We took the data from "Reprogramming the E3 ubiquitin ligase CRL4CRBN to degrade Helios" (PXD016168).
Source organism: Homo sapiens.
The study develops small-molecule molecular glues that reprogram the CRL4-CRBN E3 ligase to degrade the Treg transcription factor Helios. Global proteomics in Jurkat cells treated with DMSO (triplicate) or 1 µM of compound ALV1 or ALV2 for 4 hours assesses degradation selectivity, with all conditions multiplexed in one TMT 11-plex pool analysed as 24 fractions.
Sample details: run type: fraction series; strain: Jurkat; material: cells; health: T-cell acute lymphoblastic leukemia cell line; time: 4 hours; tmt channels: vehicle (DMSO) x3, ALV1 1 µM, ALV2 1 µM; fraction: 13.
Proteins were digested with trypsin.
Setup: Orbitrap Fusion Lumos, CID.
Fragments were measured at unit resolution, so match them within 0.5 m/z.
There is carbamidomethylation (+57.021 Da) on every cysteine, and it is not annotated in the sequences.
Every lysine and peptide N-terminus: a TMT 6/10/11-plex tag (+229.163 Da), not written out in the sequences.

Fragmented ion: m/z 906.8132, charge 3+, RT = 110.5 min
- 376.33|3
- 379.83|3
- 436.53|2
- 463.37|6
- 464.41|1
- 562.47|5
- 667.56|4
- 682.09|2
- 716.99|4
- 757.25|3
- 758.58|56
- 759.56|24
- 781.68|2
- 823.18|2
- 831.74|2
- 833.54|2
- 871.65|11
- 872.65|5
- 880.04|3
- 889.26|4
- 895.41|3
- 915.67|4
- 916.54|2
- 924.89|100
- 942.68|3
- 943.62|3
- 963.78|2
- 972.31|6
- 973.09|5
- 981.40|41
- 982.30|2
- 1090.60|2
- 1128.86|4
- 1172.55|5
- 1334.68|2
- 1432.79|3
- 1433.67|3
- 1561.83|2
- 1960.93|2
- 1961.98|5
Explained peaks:
924.89: b16 2+
758.58: y5
981.40: b17 2+
759.56: y5 iso1
871.65: y6
463.37: y2
872.65: y6 iso1
562.47: y3
889.26: b15 2+
667.56: b11 2+
716.99: b12 2+
1128.86: b20 2+
376.33: y1
379.83: y5 2+
1432.79: b12
942.68: y7
781.68: b13 2+
833.54: b6
823.18: b14-H2O 2+
1090.60: b9
1960.93: b17
1561.83: b13
464.41: y2 iso1
Best hit: GSEQTTGAENEVETNALPVVSK
Conf.: 90%
Modified residues: only the fixed ones
Precursor error: +1.9 ppm
Explained intensity: 85%
Backbone bonds with an ion: 11 of 21
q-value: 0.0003
Taxon: Homo sapiens
Stretches of unproven order: G1-T6, G7-E9, N10-E11, T14-N15, P18-V19